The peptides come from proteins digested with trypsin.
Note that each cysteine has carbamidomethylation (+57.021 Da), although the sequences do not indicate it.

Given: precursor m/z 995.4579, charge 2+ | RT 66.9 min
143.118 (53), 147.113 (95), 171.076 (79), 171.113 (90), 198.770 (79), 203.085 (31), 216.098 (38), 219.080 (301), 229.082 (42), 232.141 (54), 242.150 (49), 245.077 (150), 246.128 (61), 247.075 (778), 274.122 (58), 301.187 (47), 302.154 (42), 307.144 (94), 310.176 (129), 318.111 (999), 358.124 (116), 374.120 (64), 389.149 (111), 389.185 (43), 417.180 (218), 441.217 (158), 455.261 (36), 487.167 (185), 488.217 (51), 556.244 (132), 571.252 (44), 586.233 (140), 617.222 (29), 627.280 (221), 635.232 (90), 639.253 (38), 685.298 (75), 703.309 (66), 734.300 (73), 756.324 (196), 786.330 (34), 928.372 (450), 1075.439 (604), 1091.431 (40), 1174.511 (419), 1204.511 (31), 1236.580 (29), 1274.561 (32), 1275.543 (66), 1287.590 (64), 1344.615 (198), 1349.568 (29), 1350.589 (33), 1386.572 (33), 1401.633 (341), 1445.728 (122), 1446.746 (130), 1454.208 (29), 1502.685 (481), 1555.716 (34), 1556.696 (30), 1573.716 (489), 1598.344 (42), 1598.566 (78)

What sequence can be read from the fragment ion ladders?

A neutral mass of 1988.901 Da follows from the precursor at m/z 995.4579 with charge 2+.

y-ion series, C-terminus onward, starting at 19.018 (water plus a proton):
y1 147.113: +128.095 = K
y2 310.176: +163.063 = Y
y3 441.217: +131.041 = M
y4 556.244: +115.027 = D
y5 627.280: +71.036 = A
y6 756.324: +129.044 = E
y8 928.372: +172.048 = a gap consistent with D + G
y9 1075.439: +147.067 = F
y10 1174.511: +99.072 = V
y11 1287.590: +113.079 = L/I
y12 1344.615: +57.025 = G
y13 1401.633: +57.018 = G
y14 1502.685: +101.052 = T
y15 1573.716: +71.031 = A
End of the y ladder to MH+: 416.19 = a gap that this step does not resolve

Start at 1.007 (a proton) and follow the b series from the N-terminus:
b2 247.075: +246.068 = a gap consistent with D + M
b3 318.111: +71.036 = A
b4 417.180: +99.069 = V
b5 488.217: +71.037 = A
b ion 703.309: +215.092 = a gap consistent with N + T, or Q + S

Together the steps give [246.068 Da]AVATGGLVF[172.048 Da]EADMYK, with each open stretch written as its mass. I and L are not distinguished.

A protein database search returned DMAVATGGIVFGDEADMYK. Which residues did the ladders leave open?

DM accounts for the 246.068 gap (calc. 246.067).
GD accounts for the 172.048 gap (calc. 172.048).
Whole peptide: calculated 1988.886 Da, measured 1988.901.

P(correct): 90%
Fragment annotation:
143.118	internal AV-CO
147.113	y1
171.113	internal AV
203.085	internal MA
216.098	internal TGG
219.080	a2
242.150	internal AVA
245.077	internal DE
247.075	b2
302.154	internal MAV
310.176	y2
318.111	b3
389.185	a4
417.180	b4
441.217	y3
488.217	b5
556.244	y4
571.252	b6-H2O
627.280	y5
685.298	b8-H2O
703.309	b8
756.324	y6
928.372	y8
1075.439	y9
1174.511	y10
1287.590	y11
1344.615	y12
1401.633	y13
1502.685	y14
1555.716	y15-H2O
1556.696	y15-NH3
1573.716	y15